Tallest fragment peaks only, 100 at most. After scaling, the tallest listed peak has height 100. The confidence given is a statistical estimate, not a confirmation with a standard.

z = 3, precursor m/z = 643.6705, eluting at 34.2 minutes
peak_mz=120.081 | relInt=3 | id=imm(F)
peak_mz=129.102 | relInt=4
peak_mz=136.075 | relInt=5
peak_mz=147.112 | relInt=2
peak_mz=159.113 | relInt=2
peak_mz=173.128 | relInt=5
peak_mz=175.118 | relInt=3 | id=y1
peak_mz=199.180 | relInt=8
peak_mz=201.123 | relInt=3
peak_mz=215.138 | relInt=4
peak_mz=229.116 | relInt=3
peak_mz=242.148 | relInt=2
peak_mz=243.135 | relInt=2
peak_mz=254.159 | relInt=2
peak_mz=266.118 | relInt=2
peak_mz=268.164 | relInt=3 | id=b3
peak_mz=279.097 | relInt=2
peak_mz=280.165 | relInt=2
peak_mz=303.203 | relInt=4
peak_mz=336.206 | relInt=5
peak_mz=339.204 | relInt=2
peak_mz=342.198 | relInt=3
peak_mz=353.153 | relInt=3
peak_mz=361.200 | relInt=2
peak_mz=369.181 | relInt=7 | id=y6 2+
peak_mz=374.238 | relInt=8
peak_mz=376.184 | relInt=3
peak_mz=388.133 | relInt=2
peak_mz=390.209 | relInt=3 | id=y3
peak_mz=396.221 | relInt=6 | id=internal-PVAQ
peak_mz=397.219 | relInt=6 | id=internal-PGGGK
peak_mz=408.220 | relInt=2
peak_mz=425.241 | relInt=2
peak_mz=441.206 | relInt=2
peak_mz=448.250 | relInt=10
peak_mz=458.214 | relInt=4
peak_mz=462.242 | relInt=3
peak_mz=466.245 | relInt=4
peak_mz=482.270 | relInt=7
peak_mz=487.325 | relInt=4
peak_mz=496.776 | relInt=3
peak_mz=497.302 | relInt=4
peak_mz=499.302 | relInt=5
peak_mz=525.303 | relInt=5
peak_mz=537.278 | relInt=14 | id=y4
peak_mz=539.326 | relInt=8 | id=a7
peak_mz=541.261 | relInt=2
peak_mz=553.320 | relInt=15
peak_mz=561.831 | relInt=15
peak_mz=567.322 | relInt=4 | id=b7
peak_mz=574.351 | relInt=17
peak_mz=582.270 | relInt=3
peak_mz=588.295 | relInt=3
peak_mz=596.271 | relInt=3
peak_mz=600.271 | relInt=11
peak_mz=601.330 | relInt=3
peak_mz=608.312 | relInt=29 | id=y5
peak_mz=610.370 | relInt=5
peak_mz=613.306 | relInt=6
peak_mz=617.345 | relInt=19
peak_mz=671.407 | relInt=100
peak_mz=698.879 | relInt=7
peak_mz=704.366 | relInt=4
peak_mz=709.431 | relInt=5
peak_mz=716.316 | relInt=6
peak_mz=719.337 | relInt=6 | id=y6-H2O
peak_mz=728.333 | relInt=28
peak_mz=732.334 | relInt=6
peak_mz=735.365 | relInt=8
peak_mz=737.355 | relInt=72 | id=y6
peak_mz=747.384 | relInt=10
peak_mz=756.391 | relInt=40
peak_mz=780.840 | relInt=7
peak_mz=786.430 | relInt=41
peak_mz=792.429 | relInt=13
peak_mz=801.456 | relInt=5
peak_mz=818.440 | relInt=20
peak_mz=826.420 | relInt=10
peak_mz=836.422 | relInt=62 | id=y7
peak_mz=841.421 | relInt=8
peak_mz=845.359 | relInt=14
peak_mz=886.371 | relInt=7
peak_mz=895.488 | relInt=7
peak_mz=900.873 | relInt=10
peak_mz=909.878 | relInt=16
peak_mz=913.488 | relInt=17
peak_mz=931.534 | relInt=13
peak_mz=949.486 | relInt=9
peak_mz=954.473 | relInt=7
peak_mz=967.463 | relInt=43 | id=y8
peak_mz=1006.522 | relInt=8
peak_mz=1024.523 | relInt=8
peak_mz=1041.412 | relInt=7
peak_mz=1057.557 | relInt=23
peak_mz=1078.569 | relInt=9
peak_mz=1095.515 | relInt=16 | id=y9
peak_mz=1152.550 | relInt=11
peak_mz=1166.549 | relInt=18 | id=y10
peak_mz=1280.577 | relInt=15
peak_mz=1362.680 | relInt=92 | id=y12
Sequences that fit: {"LGPGGGKPVAQMVEAFQSR": "almost certain, 99%"}
PTMs: none | Molecular formula: C84H137N25O25S | Monoisotopic mass: 1927.9938 Da | Cleavages seen: 11 of 18 | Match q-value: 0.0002 | Protein: Aminotransferase class I/classII large domain-containing protein (PPAR00522_LOCUS736, A0A7S0UML8) | Neutral mass: 1927.990 Da

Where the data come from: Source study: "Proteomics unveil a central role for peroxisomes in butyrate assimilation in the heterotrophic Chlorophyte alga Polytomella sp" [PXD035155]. The sample derives from Polytomella sp. SAG 198.80. The sample: strain: SAG 198.80; material: cells; medium: HBP medium with butyrate (1 gC/L); time: exponential growth phase. Protease used: trypsin. Acquisition instrument: Q Exactive HF.